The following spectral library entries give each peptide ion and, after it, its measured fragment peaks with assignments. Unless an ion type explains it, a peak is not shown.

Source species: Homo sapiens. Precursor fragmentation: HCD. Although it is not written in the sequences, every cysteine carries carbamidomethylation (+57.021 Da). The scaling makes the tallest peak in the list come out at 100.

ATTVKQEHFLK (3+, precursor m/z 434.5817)
110.072, int 18 immonium H
120.081, int 9 immonium F
129.103, int 58 y1-H2O
130.087, int 9 y1-NH3
145.098, int 23 a2
147.113, int 20 y1
173.093, int 9 b2
256.128, int 5 b3-H2O
260.199, int 6 y2
407.264, int 6 y3
465.265, int 21 y7(2+)
527.264, int 7 internal EHFL
565.325, int 37 y9(2+)
673.372, int 100 y5
801.433, int 9 y6
929.522, int 10 y7
Assignment confidence: very high

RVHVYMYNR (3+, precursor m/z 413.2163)
110.073, int 13 immonium H
112.088, int 5 immonium R-NH3
120.082, int 3 b2-NH3(2+)
136.077, int 62 immonium Y
157.110, int 2 y1-H2O
175.120, int 13 y1
197.123, int 16 b3(2+)
228.185, int 5 a2
235.147, int 7 internal VY-CO
246.658, int 11 b4(2+)
256.180, int 7 b2
263.141, int 3 internal VY
267.119, int 10 internal YM-CO
272.138, int 7 y2-NH3
278.117, int 3 internal YN
289.165, int 6 y2
295.114, int 5 internal YM
328.191, int 6 b5(2+)
365.244, int 13 a3
375.230, int 9 b3-H2O
376.216, int 3 b3-NH3
393.240, int 100 b3
435.202, int 6 y3-NH3
452.229, int 34 y3
464.314, int 19 a4
492.309, int 37 b4
566.245, int 4 y4-NH3
583.272, int 64 y4
729.303, int 4 y5-NH3
746.336, int 65 y5
845.408, int 6 y6
Assignment confidence: very high

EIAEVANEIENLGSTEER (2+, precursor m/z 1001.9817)
175.119, int 9 y1
201.087, int 37 internal AE
215.139, int 35 a2
229.119, int 6 internal EV
243.134, int 19 b2
296.160, int 19 b3-H2O
300.155, int 18 internal AEV
304.161, int 22 y2
314.171, int 20 b3
425.203, int 27 b4-H2O
433.200, int 7 y3
443.213, int 39 b4
524.276, int 10 b5-H2O
534.251, int 20 y4
542.283, int 24 b5
621.285, int 22 y5
678.304, int 100 y6
791.392, int 10 y7
905.430, int 54 y8
951.495, int 8 b9-H2O
1034.473, int 62 y9
1147.551, int 62 y10
1276.607, int 23 y11
1373.614, int 9 y12-NH3
1390.652, int 44 y12
1444.673, int 7 y13-NH3
1461.671, int 55 y13
1560.739, int 10 y14
Assignment confidence: very high